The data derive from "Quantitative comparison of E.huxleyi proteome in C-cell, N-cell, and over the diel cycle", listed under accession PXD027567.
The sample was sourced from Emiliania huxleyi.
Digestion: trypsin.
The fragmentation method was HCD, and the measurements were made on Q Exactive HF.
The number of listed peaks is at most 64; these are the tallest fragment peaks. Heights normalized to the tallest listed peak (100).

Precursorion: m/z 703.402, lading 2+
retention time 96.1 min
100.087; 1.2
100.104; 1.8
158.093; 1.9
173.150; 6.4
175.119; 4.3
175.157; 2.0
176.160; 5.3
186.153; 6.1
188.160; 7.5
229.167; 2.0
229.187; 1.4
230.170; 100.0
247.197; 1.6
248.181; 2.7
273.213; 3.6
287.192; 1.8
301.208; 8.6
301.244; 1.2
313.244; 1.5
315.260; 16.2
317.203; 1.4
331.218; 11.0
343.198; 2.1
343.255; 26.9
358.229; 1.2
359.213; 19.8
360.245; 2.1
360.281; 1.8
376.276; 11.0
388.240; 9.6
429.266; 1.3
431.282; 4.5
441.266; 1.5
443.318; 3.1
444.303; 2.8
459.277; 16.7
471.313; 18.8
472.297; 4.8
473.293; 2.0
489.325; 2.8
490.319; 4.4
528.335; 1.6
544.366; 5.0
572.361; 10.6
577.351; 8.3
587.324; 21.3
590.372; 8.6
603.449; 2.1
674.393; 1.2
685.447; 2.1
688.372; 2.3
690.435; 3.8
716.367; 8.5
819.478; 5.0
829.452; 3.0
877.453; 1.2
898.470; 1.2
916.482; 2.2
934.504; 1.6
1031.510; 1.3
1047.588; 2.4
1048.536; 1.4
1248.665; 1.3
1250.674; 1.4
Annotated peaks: 376.276 y1, 490.319 y2, 577.351 y3, 690.435 y4, 819.478 y5, 934.504 y6, 1047.588 y7, 359.213 b1, 472.297 b2, 587.324 b3, 716.367 b4, 829.452 b5, 916.482 b6, 473.293 y2-NH3, 898.470 b6-H2O, 331.218 a1, 444.303 a2, 688.372 a4, 230.170 whole tag
Call: [+229.1629]-ELDELSNK[+229.1629]
Certainty: 99%
Chemical formula: C55[13C]8H106N12[15N]2O21
Theoretical neutral mass: 1404.7866 Da
Explained intensity: 51%
Bond coverage: 7 of 7
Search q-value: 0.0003
Stretches of unproven order: none